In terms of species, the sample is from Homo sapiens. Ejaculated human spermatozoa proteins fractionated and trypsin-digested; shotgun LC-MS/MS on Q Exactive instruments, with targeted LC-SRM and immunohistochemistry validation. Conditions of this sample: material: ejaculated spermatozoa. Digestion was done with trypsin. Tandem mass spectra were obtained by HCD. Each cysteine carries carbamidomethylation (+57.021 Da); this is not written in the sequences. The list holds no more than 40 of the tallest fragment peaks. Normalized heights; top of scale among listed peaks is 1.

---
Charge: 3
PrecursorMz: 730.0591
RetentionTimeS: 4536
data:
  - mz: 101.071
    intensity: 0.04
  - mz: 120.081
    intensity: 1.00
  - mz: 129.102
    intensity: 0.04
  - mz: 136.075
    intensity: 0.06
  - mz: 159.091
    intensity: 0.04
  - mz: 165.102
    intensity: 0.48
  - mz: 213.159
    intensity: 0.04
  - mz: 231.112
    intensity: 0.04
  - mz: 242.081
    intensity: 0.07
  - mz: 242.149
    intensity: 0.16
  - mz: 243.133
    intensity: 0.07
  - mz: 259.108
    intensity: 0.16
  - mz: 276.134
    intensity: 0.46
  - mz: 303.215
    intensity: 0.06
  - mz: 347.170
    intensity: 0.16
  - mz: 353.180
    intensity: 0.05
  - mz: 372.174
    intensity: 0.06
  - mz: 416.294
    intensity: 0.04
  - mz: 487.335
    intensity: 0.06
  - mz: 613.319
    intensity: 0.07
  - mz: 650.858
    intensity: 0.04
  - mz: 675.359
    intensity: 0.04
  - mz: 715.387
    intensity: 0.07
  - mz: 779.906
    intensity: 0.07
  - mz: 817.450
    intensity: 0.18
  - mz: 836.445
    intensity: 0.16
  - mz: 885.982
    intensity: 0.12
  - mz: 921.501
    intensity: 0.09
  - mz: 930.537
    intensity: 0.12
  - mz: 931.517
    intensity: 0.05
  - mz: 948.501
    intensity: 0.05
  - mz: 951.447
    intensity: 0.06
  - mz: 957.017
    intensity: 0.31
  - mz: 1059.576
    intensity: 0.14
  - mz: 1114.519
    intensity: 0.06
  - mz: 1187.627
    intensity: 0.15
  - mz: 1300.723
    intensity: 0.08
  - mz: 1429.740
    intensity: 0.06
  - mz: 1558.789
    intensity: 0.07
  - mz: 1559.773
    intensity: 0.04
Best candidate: FQAAVLEELQELSNEALRK
Probability: 99%
PTMs: none
Calculated mass: 2187.1535 Da
From protein: F-actin-capping protein subunit alpha-3 (CAPZA3, Q96KX2)
Observed mass: 2187.155 Da
Order not shown by the fragments: F1-Q2, S13-E15, R18-K19
Labelled peaks: 303.215 = y2 | 416.294 = y3 | 487.335 = y4 | 817.450 = y7 | 930.537 = y8 | 1059.576 = y9 | 1187.627 = y10 | 1300.723 = y11 | 650.858 = y11++ | 1429.740 = y12 | 715.387 = y12++ | 1558.789 = y13 | 779.906 = y13++ | 836.445 = y14++ | 885.982 = y15++ | 921.501 = y16++ | 957.017 = y17++ | 276.134 = b2 | 347.170 = b3 | 129.102 = y1-H2O | 948.501 = y17-NH3++ | 259.108 = b2-NH3 | 213.159 = int(VL) | 242.149 = int(LQ) | 243.133 = int(LE) | 372.174 = int(LEE) | 101.071 = immonium Q | 120.081 = immonium F